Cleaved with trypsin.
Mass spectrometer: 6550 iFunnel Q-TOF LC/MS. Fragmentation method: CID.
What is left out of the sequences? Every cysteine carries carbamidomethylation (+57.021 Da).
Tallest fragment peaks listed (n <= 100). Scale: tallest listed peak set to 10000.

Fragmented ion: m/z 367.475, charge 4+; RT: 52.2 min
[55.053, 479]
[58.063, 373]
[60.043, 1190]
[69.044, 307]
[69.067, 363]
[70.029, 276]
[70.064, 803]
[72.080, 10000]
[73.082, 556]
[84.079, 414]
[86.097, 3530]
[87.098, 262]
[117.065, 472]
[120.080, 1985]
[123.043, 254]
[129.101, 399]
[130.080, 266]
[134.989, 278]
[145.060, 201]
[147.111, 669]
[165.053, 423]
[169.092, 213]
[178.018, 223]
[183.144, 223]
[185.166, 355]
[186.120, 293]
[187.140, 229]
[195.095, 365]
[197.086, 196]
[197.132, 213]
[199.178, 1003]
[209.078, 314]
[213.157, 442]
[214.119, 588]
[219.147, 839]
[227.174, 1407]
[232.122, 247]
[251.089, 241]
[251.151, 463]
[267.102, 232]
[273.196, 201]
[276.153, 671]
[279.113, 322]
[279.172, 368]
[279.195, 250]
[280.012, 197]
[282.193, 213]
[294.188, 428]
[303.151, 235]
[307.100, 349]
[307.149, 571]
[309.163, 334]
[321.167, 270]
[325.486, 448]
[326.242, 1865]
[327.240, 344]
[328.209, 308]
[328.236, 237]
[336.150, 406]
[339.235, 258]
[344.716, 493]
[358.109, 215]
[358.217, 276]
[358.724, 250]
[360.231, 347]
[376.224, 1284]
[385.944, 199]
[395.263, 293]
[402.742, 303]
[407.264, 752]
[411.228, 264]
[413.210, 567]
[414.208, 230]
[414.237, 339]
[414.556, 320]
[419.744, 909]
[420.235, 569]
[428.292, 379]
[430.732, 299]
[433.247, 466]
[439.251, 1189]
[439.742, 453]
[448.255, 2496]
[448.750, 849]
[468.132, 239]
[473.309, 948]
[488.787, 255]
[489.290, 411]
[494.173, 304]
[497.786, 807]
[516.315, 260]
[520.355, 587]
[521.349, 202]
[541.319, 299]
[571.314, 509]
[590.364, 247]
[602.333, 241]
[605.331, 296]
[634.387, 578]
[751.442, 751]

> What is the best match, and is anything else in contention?
IIVFVGSPIKHEK (99%)

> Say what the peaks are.
imm. S at 60.043 | imm. P at 70.064 | imm. V at 72.080 | imm. K-NH3 at 84.079 | imm. L/I at 86.097 | imm. L/I 13C at 87.098 | internal GS-CO at 117.065 | imm. F at 120.080 | y1-H2O at 129.101 | internal GS at 145.060 | y1 at 147.111 | internal IV-CO at 185.166 | a2 at 199.178 | internal IV at 213.157 | b2 at 227.174 | y6+++ at 251.151 | y2 at 276.153 | b3 at 326.242 | internal PIK at 339.235 | y6++ at 376.224 | y7-NH3++ at 411.228 | y3 at 413.210 | y11+++ at 414.237 | y7++ at 419.744 | y8-H2O++ at 439.251 | y8-NH3++ at 439.742 | y8++ at 448.255 | b4 at 473.309 | y9-H2O++ at 488.787 | y9++ at 497.786 | y10++ at 571.314 | y6 at 751.442

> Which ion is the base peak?
For m/z 72.080, the assignment is imm. V: the immonium ion of valine.

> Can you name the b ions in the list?
b2, b3 and b4.

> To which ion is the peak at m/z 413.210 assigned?
The ion at m/z 413.210 is y3, corresponding to the last 3 residues (HEK), charge 1+.

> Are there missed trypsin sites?
1, namely after K10.